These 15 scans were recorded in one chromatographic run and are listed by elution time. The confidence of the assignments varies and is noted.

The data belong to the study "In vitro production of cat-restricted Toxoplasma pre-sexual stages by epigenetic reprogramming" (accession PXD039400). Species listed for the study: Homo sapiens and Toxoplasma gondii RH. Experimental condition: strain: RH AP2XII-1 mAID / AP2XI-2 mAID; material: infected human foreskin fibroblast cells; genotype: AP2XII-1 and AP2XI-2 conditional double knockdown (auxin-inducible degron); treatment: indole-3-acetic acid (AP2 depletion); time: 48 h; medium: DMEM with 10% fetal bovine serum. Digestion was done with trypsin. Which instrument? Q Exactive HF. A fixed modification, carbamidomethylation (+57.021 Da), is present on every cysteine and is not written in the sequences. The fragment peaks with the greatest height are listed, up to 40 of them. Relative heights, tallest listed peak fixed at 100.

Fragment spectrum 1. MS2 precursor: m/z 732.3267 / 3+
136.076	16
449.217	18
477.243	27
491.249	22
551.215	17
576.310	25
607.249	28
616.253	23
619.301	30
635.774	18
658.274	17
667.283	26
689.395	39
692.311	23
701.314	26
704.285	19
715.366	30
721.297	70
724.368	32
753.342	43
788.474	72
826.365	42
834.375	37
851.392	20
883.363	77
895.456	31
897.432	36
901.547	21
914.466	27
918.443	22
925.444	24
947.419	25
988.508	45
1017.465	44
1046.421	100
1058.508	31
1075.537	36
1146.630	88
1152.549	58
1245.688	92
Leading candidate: GNHEDPAINSLYGFQDECK via the M+1 peak
Match confidence: 90%
Mods: only the fixed ones
Share of listed intensity explained: 22%
From protein: Serine/threonine-protein phosphatase (BN1205_083810, B9QE64)
Peak assignments:
136.076	imm. Y
551.215	y_4
721.297	b_7
834.375	b_8
883.363	y_7
1046.421	y_8

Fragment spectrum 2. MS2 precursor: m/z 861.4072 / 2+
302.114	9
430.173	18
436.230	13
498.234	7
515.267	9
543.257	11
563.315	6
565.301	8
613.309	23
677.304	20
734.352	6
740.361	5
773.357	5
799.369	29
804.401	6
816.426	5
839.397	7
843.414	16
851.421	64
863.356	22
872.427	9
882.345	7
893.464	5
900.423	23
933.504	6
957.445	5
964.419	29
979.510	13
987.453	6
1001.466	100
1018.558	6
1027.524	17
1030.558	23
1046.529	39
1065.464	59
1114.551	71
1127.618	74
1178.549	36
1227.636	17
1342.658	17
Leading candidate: GAWDIITTGEPNM(ox)GSR via the M+1 peak
Match confidence: 90%
Mods: oxidation on M13
Share of listed intensity explained: 53%
Peak assignments:
430.173	b_4
543.257	b_5
613.309	y_6-CH4SO
677.304	y_6
799.369	y_8-CH4SO
900.423	y_9-CH4SO
964.419	y_9
1001.466	y_10-CH4SO
1065.464	y_10
1114.551	y_11-CH4SO
1178.549	y_11
1227.636	y_12-CH4SO
1342.658	y_13-CH4SO

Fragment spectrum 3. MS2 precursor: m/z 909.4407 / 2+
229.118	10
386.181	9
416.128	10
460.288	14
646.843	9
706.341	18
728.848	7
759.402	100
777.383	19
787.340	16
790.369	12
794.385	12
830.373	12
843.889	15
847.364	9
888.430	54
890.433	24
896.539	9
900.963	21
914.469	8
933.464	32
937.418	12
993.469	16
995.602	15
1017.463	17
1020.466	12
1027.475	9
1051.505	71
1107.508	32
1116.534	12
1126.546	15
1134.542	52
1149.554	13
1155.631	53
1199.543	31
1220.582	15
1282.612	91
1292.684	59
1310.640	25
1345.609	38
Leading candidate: VELQFM(ox)YEPSDTALR via the M+3 peak
Match confidence: 90%
Mods: oxidation on M6
Share of listed intensity explained: 28%
From protein: Mitochondrial association factor 1 form a1 (MAF1a1, A0A193AUK9)
Peak assignments:
229.118	b_2
460.288	y_4
759.402	y_7
1051.505	y_9
1134.542	y_10-CH4SO
1345.609	y_11

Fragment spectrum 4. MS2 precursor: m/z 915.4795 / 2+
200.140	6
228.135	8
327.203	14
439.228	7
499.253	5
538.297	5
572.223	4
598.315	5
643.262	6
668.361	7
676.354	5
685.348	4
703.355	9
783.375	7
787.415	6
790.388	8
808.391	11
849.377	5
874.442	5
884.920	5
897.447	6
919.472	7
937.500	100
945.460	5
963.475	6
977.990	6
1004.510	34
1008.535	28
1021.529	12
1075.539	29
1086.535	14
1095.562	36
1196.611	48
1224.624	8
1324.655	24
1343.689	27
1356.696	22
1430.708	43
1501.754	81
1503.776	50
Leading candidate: NLVASFTSAPTASSFISK via the M+2 peak
Match confidence: 99%
Mods: none
Share of listed intensity explained: 55%
From protein: Autophagocytosis associated protein, putative (BN1205_061200, B9Q737)
Peak assignments:
200.140	a_2
228.135	b_2
327.203	b_3
668.361	y_6
937.500	y_9
1008.535	y_10
1095.562	y_11
1196.611	y_12
1343.689	y_13
1430.708	y_14
1501.754	y_15

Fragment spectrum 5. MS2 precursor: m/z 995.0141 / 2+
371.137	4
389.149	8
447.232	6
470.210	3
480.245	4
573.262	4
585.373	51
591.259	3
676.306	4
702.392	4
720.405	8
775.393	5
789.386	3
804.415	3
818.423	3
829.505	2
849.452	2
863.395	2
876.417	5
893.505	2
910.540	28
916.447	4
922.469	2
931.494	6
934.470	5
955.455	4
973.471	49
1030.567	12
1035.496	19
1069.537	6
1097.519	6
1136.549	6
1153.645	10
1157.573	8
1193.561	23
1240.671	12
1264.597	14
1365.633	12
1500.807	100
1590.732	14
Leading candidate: QMEVPYSGSVPLDPSLLR via the M+1 peak
Match confidence: 90%
Mods: none
Share of listed intensity explained: 48%
From protein: Cytosolic Fe-S cluster assembly factor NUBP1 homolog (BN1205_080110, V5BD76)
Peak assignments:
371.137	b_3-H2O
389.149	b_3
470.210	b_4-H2O
585.373	y_5
702.392	y_13²⁺
893.505	y_8-NH3
910.540	y_8
1153.645	y_11
1240.671	y_12
1500.807	y_14

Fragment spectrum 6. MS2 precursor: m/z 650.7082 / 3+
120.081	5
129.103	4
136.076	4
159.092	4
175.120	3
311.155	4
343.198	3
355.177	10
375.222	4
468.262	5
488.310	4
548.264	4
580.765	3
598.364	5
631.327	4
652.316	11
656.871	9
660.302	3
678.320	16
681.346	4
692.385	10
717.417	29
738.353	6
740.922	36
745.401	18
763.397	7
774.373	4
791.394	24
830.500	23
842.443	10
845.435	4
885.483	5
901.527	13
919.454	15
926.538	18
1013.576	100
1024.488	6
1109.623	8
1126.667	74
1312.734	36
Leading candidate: AAVNLPAWLSTNIRPTPK via the M+1 peak
Match confidence: 90%
Mods: none
Share of listed intensity explained: 57%
Peak assignments:
129.103	y_1-H2O
159.092	imm. W
355.177	int PAW
468.262	int LPAW
598.364	y_5
656.871	y_11²⁺
692.385	y_12²⁺
740.922	y_13²⁺
926.538	y_8
1013.576	y_9
1109.623	y_10-NH3
1126.667	y_10
1312.734	y_11

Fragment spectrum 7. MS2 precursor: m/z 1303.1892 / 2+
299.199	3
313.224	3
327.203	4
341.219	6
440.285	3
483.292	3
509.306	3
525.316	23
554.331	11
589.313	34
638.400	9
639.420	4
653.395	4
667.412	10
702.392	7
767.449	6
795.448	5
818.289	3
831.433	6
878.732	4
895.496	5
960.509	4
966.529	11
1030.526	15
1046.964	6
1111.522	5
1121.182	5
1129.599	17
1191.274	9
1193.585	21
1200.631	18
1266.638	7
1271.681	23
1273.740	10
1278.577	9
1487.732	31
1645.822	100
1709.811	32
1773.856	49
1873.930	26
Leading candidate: AIGVVGGLVQGTSEAAYAQELPGLM(ox)R via the M+2 peak
Match confidence: 75%
Also possible: AIGVVGGLVQGTSEAAYAQELP(ox)GLMR via the M+2 peak [15%]
From protein: HEAT repeat-containing protein (BN1205_024070, B9PGR6)
Peak assignments for the first candidate:
313.224	a_4
327.203	int VGGL
341.219	b_4
440.285	b_5
525.316	y_5-CH4SO
554.331	b_7
589.313	y_5
639.420	a_8
667.412	b_8
702.392	y_6
831.433	y_7
895.496	y_8-CH4SO
966.529	y_9-CH4SO
1030.526	y_9
1129.599	y_10-CH4SO
1193.585	y_10
1200.631	y_11-CH4SO
1266.638	y_25²⁺
1487.732	y_14-CH4SO
1709.811	y_16
1773.856	y_17-CH4SO

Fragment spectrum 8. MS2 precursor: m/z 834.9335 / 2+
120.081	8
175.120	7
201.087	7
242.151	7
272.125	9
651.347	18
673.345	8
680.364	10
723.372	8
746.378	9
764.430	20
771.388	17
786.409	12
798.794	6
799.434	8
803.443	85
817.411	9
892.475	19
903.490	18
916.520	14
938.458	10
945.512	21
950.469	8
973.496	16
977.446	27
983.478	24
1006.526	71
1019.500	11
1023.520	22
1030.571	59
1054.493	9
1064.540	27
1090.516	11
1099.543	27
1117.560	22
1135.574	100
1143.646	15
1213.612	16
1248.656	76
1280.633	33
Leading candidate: AEAFLENQIELFSR via the M+2 peak
Match confidence: 99%
Mods: none
Share of listed intensity explained: 37%
Peak assignments:
120.081	imm. F
175.120	y_1
201.087	b_2
272.125	b_3
651.347	y_5
764.430	y_6
1006.526	y_8
1117.560	y_9-H2O
1135.574	y_9
1248.656	y_10

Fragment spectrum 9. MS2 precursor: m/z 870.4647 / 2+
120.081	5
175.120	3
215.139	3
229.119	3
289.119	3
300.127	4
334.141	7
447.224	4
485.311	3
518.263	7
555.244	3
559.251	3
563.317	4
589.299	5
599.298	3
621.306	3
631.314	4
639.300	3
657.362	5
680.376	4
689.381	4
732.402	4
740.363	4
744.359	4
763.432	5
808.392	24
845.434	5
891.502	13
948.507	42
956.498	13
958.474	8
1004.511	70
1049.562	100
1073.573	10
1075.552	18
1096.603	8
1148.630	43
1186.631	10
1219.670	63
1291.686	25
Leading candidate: DAFLAAVTGGASLSSLTR via the M+3 peak
Match confidence: 99%
Mods: none
Share of listed intensity explained: 53%
From protein: Ubiquitin family domain-containing protein (BN1205_035400, B9QGK9)
Peak assignments:
120.081	imm. F
175.120	y_1
215.139	int LT
334.141	b_3
447.224	b_4
518.263	b_5
563.317	y_5
589.299	b_6
763.432	y_7
948.507	y_10
1049.562	y_11
1148.630	y_12
1219.670	y_13

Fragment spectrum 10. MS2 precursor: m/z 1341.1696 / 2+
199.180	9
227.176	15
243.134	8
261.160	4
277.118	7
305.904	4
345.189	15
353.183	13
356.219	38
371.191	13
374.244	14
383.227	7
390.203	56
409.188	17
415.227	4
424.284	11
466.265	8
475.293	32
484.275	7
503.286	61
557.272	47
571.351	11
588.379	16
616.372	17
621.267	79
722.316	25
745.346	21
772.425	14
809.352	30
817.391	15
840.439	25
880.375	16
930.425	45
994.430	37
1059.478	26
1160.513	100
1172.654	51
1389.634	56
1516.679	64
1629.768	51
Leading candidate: ILEFLPTATLQEVTENASTPDSM(ox)R via the M+2 peak
Match confidence: 90%
Mods: oxidation on M23
Share of listed intensity explained: 71%
From protein: SAG-related sequence protein SRS22I (TGRH88_031970, A0A7J6KAK3)
Peak assignments:
199.180	a_2
227.176	b_2
345.189	y_3-CH4SO
353.183	int LQE-H2O
356.219	b_3
371.191	int LQE
390.203	int LEF
409.188	y_3
475.293	a_4
484.275	int PTATL
503.286	b_4
557.272	y_5-CH4SO
588.379	a_5
616.372	b_5
621.267	y_5
722.316	y_6
745.346	y_7-CH4SO
809.352	y_7
930.425	y_9-CH4SO
994.430	y_9
1059.478	y_10-CH4SO
1160.513	y_11-CH4SO
1629.768	y_15-CH4SO

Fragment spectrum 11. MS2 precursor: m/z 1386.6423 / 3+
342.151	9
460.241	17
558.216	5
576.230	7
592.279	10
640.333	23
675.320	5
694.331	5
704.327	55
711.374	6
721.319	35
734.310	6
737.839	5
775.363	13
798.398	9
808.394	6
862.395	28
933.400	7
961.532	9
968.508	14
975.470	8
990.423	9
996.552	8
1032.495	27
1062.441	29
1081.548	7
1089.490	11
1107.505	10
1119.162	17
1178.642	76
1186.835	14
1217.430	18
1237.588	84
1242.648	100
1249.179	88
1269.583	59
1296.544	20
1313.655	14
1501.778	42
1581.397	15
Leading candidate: ASNANFEAQGVFGYYPPFYSEPEDYAPLGLSAPM(ox)PTDK via the M+1 peak
Match confidence: 90%
Mods: oxidation on M34
Share of listed intensity explained: 61%
From protein: Rhoptry protein ROP9 (BN1205_103560, A0A125YHP1)
Peak assignments:
460.241	y_4
576.230	int PEDYA
704.327	y_6
721.319	int PPFYSE
734.310	b_7
775.363	y_7
798.398	y_8-CH4SO
862.395	y_8
933.400	b_9
975.470	y_9
990.423	b_10
1032.495	y_10
1089.490	b_11
1178.642	y_12-CH4SO
1237.588	y_23-CH4SO²⁺
1242.648	y_12
1269.583	y_23²⁺
1313.655	y_13

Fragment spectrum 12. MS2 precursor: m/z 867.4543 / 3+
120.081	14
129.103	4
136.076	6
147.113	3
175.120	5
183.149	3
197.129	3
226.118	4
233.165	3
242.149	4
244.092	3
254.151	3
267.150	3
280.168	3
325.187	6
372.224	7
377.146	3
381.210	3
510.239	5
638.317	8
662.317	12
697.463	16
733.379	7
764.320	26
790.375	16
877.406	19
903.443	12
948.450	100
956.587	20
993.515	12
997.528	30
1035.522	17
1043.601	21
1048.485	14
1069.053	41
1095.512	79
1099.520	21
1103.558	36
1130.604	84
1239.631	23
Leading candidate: ERTDFDIAFLNFSSGTTPQVLLK via the M+1 peak
Match confidence: 55%
Also possible: ERTDFDIAFLN(deam)FSSGTTPQVLLK [35%]
Peak assignments for the first candidate:
120.081	imm. F
129.103	y_1-H2O
147.113	y_1
226.118	int PQ
325.187	int PQV
697.463	y_6
764.320	b_6
877.406	b_7
948.450	b_8
956.587	y_9
1043.601	y_10
1095.512	b_9

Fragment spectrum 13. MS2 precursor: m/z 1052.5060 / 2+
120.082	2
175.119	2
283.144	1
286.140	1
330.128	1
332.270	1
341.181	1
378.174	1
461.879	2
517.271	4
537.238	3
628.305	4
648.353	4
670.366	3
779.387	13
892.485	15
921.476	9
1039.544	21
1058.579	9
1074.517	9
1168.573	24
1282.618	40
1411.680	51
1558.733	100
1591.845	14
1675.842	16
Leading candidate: ASTDGLFENEFIMSCLLR via the M+1 peak
Match confidence: 99%
Mods: only the fixed ones
Share of listed intensity explained: 78%
From protein: Importin-alpha re-exporter, putative (BN1205_056990, A0A125YW03)
Peak assignments:
120.082	imm. F
175.119	y_1
286.140	int DGL
648.353	y_5
779.387	y_6
892.485	y_7
1039.544	y_8
1168.573	y_9
1282.618	y_10
1411.680	y_11
1558.733	y_12

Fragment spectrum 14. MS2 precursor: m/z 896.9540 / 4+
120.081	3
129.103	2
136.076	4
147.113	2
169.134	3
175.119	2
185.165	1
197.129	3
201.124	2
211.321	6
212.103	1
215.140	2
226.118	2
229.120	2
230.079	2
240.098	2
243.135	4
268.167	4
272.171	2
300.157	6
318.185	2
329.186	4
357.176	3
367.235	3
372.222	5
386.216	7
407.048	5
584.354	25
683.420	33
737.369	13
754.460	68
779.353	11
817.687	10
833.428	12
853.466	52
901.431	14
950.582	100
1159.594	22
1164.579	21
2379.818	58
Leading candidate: LEGIYGASAFVDNIFVHGYDSQSYPVAVVVPNR via the M+1 peak
Match confidence: 75%
Also possible: LEGIYGASAFVDN(deam)IFVHGYDSQSYPVAVVVPNR [10%]
From protein: AMP-binding enzyme domain-containing protein (BN1205_094230, B6KA83)
Peak assignments for the first candidate:
120.081	imm. F
136.076	imm. Y
169.134	int PV-CO
175.119	y_1
197.129	int PV
212.103	int PN
215.140	a_2
230.079	int DN
243.135	b_2
268.167	int PVA
300.157	b_3
367.235	int PVAV
386.216	y_3
584.354	y_5
683.420	y_6
754.460	y_7
950.582	y_9

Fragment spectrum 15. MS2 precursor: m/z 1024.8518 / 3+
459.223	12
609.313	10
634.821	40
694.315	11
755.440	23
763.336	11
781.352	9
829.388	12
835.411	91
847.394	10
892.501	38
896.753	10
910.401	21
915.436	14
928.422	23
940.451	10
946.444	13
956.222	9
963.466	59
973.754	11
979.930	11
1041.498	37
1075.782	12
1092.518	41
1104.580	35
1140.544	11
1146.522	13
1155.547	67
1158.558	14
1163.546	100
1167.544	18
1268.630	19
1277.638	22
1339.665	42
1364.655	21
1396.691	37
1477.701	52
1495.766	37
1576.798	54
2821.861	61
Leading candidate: HAEDLQSFLNLAGVVNSLAEQPETFWR via the M+1 peak
Match confidence: 99%
Mods: none
Share of listed intensity explained: 69%
From protein: M16 family peptidase, putative (BN1205_031390, B9QNA3)
Peak assignments:
609.313	y_4
634.821	b_11²⁺
694.315	b_6
763.336	b_7-H2O
781.352	b_7
835.411	y_6
910.401	b_8-H2O
928.422	b_8
946.444	y_7-NH3
963.466	y_7
1041.498	b_9
1092.518	y_8
1146.522	y_9-NH3
1155.547	b_10
1163.546	y_9
1268.630	b_11
1339.665	b_12
1396.691	b_13
1477.701	y_12
1495.766	b_14
1576.798	y_13